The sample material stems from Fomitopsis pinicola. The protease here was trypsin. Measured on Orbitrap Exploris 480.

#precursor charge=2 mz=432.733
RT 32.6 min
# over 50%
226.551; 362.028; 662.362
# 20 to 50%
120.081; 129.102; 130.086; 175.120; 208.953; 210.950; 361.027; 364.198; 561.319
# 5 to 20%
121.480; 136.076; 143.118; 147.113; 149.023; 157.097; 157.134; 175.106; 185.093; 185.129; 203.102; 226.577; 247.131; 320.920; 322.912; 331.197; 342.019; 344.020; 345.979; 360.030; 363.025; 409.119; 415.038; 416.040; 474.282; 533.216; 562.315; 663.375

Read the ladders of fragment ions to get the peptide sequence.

A precursor at m/z 432.733 with charge 2+ means a neutral mass of 863.451 Da.

y series, C-terminal residue first, counted from water plus a proton (19.018):
y1 175.120: +156.102 = R
y3 474.282: +299.162 = possibly L/I + W
y4 561.319: +87.037 = S
y5 662.362: +101.043 = T
End of the y ladder to MH+: 202.10 = possibly A + M, or T + T

So far the sequence reads {202.10}TS{299.162}R, with masses in place of the unread parts.

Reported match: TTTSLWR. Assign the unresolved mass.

TT accounts for the 202.10 gap (calc. 202.095).
LW accounts for the 299.162 gap (calc. 299.163).
Total: 863.450 Da calculated, 863.451 Da from the precursor.

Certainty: probable, 95%
Peak identities: 175.120 [y1] | 474.282 [y3] | 561.319 [y4] | 662.362 [y5] | 203.102 [b2] | 185.093 [b2-H2O] | 175.106 [a2]